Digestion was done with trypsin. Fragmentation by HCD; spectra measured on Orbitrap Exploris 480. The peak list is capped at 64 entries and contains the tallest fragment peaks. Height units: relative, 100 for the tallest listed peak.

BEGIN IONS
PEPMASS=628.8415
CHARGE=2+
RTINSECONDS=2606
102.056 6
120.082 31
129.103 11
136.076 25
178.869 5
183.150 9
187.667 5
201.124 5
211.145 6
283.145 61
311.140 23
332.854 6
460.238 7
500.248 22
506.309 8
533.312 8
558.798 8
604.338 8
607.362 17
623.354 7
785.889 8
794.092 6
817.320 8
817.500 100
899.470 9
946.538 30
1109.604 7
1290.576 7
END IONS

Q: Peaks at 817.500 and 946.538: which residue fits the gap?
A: The observed gap, 129.038, agrees with the residue mass of glutamate (E), 129.043.

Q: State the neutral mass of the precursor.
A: 1255.668 Da, which is the difference m/z − 1.00728 multiplied by 2.

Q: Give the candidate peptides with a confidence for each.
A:
#1 FYEPLTAIFR | near certain

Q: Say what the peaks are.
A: 102.06 imm E, 120.08 imm F, 136.08 imm Y, 183.15 int(PL-CO), 211.15 int(PL), 283.15 a(2), 311.14 b(2), 506.31 y(4), 607.36 y(5), 817.50 y(7), 946.54 y(8), 1109.60 y(9)

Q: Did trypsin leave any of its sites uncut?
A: Missed cleavages: none.

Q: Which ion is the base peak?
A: You are looking at y(7) at m/z 817.500, which corresponds to the last 7 residues (PLTAIFR), charge 1+.